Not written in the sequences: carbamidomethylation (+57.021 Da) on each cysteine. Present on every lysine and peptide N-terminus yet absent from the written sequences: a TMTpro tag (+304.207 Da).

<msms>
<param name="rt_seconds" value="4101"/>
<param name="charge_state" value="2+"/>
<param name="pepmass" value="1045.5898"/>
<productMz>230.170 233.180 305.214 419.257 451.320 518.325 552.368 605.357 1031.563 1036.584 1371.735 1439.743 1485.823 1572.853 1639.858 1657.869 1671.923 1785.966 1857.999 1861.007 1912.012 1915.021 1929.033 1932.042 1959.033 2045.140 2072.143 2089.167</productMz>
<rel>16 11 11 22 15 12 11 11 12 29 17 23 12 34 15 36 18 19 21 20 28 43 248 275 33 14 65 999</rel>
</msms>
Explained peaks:
tag ion	305.214
b(1)+	419.257
y(1)+	451.320
b(2)+	518.325
y(2)+	552.368
b(3)+	605.357
y(7)+	1031.563
parent-H2O++	1036.584
b(11)+	1439.743
y(11)+	1485.823
y(12)+	1572.853
b(13)+	1639.858
y(13)+	1671.923
Top candidate: NVSLNNLSAAEVTK with a sodium ion in place of a proton (+21.982 Da) (unlocalised), toss-up, 40%
Neutral mass: 2089.165 Da

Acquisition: The specimen is from Rattus norvegicus. Experimental condition: material: hippocampus; time: aged (70 weeks old at start); tmt mix: ethanol gavage and water gavage rats; fraction: 6. Digestion was done with trypsin. Instrument of acquisition: Q Exactive HF.